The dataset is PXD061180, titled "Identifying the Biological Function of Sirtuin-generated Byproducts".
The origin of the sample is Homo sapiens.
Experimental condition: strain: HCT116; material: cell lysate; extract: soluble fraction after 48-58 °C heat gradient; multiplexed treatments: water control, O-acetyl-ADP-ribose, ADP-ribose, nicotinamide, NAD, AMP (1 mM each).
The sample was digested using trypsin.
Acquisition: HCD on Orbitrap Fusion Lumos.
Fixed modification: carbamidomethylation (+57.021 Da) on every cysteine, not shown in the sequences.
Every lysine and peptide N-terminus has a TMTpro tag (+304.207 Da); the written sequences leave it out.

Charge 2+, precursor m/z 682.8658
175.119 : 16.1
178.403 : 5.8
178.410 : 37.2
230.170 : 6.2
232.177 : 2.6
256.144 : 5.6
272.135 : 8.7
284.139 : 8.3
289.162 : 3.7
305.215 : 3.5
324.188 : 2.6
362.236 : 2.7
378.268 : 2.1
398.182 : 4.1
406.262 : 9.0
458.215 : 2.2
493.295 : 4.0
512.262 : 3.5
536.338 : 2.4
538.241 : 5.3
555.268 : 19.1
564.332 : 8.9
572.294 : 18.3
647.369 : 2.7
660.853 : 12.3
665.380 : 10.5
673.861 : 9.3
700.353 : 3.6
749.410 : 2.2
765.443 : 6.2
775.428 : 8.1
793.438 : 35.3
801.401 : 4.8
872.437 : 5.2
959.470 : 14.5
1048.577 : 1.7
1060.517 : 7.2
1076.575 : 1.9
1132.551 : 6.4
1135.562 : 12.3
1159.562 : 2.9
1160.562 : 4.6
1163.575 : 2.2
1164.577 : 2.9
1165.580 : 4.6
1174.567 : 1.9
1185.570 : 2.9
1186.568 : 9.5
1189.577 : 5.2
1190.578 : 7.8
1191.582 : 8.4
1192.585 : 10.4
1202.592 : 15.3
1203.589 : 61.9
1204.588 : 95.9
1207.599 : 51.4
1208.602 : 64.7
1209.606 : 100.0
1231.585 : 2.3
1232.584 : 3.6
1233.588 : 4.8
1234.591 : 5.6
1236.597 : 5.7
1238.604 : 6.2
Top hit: TSATQPWNR 0.99
PTMs: only the fixed ones | Monoisotopic mass: 1363.7169 Da | Precursor mass error: +0.1 ppm | Share of listed intensity explained: 26% | Source protein: TELO2-interacting protein 1 homolog (TTI1, O43156) | Position in protein: 462-470 | Organism: Homo sapiens | Neutral mass: 1363.717 Da | Order taken from the database: P6-W7
Explained peaks: y1 at 175.119, y2-NH3 at 272.135, y2 at 289.162, intact tag at 305.215, a1 at 378.268, int. PWN at 398.182, b1 at 406.262, y3-NH3 at 458.215, b2 at 493.295, a3 at 536.338, y4-NH3 at 555.268, b3 at 564.332, y4 at 572.294, b4-H2O at 647.369, b4 at 665.380, prec-H2O^2 at 673.861, y5 at 700.353, a5 at 765.443, b5-H2O at 775.428, b5 at 793.438, y6 at 801.401, y7 at 872.437, y8 at 959.470, a7 at 1048.577, b7 at 1076.575